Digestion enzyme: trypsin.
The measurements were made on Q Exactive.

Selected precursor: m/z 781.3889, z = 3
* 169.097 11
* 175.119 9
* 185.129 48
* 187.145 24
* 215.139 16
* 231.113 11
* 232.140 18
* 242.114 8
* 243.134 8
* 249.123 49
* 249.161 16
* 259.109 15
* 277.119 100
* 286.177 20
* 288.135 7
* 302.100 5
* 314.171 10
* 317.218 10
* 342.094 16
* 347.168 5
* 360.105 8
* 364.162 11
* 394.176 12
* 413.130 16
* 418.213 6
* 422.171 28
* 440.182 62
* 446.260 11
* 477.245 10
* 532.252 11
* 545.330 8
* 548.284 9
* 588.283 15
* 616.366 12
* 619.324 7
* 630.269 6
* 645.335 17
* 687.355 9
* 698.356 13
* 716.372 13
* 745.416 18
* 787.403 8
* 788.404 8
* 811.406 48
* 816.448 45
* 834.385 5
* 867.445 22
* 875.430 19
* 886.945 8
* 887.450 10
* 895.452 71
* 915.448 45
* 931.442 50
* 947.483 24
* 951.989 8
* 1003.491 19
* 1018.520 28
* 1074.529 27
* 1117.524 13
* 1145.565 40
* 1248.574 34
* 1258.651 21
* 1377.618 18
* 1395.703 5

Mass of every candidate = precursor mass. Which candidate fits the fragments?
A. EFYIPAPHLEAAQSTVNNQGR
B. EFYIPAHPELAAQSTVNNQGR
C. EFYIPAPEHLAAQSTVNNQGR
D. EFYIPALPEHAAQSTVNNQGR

C: EFYIPAPEHLAAQSTVNNQGR. Tally of matched b and y ions: 14 for A, 15 for B, 17 for C and 14 for D.

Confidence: 99%
Marked peaks: y1 +R at 175.12, y2 +G at 232.14, y5 +NNQ at 588.28, y6 +V at 687.36, y7 +T at 788.40, y8 +S at 875.43, y9 +Q at 1003.49, y10 +A at 1074.53, y11 +A at 1145.57, y12 +L at 1258.65, y13 +H at 1395.70, y13++ at 698.36, y15++ +PE at 811.41, y17++ +PA at 895.45, y18++ +I at 951.99, b2 +EF at 277.12, b3 +Y at 440.18, y17-NH3++ at 886.95, b2-H2O at 259.11, b3-H2O at 422.17, a2 at 249.12, internal-PA at 169.10, internal-PEH at 364.16, internal-PEHL at 477.25, internal-PAPEH at 532.25, internal-PEHLA at 548.28, internal-PEHLAA at 619.32, internal-PAPEHL at 645.34, y17-NH3++ iso1 at 887.45
Likely also present: ALENDAMAEAVEGIK, 2+, precursor 780.88. Ions: b2 at 185.13, b3 at 314.17, y3 at 317.22, y4 at 446.26, y5 at 545.33, y6 at 616.37, y8 at 816.45, y9 at 947.48, y10 at 1018.52